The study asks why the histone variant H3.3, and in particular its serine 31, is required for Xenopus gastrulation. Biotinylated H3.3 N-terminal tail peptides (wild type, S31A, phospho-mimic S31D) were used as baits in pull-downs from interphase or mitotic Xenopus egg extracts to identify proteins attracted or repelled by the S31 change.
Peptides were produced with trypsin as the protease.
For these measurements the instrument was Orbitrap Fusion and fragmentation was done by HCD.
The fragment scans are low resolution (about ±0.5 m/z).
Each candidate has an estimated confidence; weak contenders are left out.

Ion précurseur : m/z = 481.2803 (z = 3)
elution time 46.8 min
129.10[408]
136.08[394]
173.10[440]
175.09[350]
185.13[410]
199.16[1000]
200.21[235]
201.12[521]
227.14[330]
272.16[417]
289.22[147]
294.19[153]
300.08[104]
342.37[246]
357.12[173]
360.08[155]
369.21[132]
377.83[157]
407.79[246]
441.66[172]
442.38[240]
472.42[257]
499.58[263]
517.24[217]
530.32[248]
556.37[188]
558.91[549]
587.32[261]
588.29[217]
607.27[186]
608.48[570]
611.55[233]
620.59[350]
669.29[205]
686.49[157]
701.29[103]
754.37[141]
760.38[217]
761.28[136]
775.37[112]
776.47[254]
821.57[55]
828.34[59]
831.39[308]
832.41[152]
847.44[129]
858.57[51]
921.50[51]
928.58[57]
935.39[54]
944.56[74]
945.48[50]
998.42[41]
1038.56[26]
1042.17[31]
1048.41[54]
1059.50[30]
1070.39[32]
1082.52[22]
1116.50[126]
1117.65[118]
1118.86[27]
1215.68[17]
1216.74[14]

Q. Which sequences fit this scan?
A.
  IIVGDLADKVEAAK	0.99

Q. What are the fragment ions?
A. 289.22: y3+ | 517.24: y5+ | 760.38: y7+ | 831.39: y8+ | 944.56: y9+ | 1059.50: y10+ | 530.32: y10++ | 1116.50: y11+ | 558.91: y11++ | 1215.68: y12+ | 608.48: y12++ | 227.14: b2+ | 611.55: b6+ | 129.10: y1-H2O+ | 201.12: y2-NH3+ | 199.16: a2+ | 761.28: y7+ 13C | 832.41: y8+ 13C | 945.48: y9+ 13C | 1216.74: y12+ 13C